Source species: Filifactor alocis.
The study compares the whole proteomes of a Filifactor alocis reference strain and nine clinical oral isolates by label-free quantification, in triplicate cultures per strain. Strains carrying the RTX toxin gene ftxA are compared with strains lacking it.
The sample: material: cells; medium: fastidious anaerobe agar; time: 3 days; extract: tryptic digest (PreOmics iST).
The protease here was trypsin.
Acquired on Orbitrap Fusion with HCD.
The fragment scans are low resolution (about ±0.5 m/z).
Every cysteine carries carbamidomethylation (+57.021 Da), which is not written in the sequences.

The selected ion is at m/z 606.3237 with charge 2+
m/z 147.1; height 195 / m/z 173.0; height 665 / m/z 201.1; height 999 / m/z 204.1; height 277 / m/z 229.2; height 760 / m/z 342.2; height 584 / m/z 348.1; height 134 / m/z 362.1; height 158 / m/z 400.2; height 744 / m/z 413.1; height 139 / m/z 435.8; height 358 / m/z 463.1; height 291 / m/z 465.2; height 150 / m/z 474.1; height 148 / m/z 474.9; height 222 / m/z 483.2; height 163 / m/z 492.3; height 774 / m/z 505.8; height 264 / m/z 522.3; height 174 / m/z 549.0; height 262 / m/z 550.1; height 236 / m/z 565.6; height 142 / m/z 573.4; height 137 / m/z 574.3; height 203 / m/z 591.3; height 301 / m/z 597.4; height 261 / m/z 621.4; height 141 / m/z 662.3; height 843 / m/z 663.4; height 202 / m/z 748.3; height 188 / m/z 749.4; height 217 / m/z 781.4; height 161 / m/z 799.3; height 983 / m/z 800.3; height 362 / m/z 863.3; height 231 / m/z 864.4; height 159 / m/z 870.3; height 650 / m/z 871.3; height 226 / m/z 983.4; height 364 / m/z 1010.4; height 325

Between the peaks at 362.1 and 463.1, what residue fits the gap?
Between the peaks lies a gap of 101.0, matching threonine (T), for which the residue mass is 101.0.

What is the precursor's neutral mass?
From (m/z − 1.00728) × 2 we get 1210.633 Da.

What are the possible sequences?
1. DILAHAQTGTGK (very strong)

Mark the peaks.
147.1: y1, 204.1: y2, 362.1: y4, 463.1: y5, 591.3: y6, 662.3: y7, 799.3: y8, 400.2: y8 2+, 870.3: y9, 435.8: y9 2+, 983.4: y10, 492.3: y10 2+, 549.0: y11 2+, 229.2: b2, 342.2: b3, 413.1: b4, 621.4: b6, 749.4: b7, 574.3: y6-NH3, 781.4: y8-H2O, 201.1: a2, 522.3: a5, 597.4: p-H2O 2+, 663.4: y7 M+1, 800.3: y8 M+1, 871.3: y9 M+1

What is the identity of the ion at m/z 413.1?
m/z 413.1 is b4: the first 4 residues (DILA), charge 1+.

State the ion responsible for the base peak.
The signal at m/z 201.1 is annotated a2: the first 2 residues (DI), charge 1+, minus CO.